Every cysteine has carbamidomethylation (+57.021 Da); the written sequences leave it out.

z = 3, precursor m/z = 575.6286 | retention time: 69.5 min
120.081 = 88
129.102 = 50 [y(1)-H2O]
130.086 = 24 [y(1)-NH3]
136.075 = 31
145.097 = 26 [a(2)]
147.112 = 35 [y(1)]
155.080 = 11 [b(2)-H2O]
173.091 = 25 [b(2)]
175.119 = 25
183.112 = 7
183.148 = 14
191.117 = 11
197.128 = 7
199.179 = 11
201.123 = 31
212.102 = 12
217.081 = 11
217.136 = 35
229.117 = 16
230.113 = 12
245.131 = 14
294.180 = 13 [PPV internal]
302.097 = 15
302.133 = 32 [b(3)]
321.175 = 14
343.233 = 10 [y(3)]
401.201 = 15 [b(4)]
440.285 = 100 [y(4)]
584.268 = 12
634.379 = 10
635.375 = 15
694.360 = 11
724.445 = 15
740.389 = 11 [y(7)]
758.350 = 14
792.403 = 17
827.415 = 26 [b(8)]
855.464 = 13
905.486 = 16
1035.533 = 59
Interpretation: TAEVPLSEASGQDPPVK
Chance of being right: 0.99
Chemical formula: C74H121N19O28 | Precursor mass error: +0.7 ppm | Protein match: DNA-binding protein Rfx5 (Rfx5, Q9JL61) | Protein positions: 475-491 | Organism: Mus musculus | Stretches of unproven order: T1-A2, P5-E8, A9-S10, G11-D13, P15-V16

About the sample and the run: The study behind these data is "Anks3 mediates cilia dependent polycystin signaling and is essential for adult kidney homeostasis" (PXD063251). The sample was taken from Mus musculus. Experimental condition: strain: Pkd1 flox/flox; Pax8rtTA; TetOCre; material: primary kidney cell culture; extract: anti-Anks3 immunoprecipitate, 75 kDa gel band. Digest: trypsin. The peptides were measured on Q Exactive Plus.